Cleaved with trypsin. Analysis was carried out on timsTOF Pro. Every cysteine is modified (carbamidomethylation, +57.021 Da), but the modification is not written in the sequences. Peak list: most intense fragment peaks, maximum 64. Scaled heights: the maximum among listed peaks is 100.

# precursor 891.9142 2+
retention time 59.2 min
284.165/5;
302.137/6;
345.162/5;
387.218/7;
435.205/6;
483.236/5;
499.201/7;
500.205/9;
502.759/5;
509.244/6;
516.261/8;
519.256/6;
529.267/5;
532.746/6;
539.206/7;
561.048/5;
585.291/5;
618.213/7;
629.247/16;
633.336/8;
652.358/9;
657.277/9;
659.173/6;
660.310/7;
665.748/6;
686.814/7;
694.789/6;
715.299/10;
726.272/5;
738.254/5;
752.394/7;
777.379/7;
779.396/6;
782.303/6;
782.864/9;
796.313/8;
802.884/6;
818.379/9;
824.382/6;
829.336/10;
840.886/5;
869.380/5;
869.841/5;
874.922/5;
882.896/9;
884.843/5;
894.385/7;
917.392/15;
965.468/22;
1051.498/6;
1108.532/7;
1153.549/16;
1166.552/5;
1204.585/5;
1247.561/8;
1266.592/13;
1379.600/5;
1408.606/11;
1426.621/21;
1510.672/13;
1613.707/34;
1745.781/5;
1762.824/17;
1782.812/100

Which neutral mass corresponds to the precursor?
Subtract 1.00728 from the m/z and multiply the result by 2: 1781.814 Da.

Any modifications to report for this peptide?
Modifications to report: none.

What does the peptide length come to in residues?
17 residues in total.

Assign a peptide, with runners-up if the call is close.
- VAWCTGGGQSFIDSAAR (prob. 0.99)

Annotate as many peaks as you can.
519.256 is y5, 779.396 is y7, 1051.498 is y10, 1108.532 is y11, 1266.592 is y13, 1426.621 is y14, 917.392 is b9, 1379.600 is b13, 1408.606 is y14-H2O, 499.201 is b4-H2O, 657.277 is b6-H2O, 1247.561 is b12-NH3, 882.896 is p-H2O++, 1782.812 is p

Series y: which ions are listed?
y5, y7, y10, y11, y13 and y14.

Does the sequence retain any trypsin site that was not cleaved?
It has none.